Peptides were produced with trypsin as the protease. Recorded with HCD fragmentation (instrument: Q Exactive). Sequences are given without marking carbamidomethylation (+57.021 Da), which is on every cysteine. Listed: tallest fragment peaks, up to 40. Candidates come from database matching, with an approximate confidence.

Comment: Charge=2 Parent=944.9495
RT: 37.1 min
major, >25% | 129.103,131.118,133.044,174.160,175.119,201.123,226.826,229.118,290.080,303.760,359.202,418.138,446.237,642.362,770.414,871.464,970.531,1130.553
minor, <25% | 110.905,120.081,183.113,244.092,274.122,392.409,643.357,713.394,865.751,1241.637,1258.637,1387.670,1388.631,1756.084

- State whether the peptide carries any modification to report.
  The answer is no.

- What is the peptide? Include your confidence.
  {"EVLCEQCVTGAPVSPSR": "99%"}

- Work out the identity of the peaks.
  133.044: C(cam) immonium
175.119: y1
201.123: a2
229.118: b2
274.122: LC internal
290.080: CE internal
359.202: y3
418.138: CEQ internal
446.237: y4
642.362: y6
713.394: y7
770.414: y8
871.464: y9
970.531: y10
1130.553: y11
1258.637: y12
1387.670: y13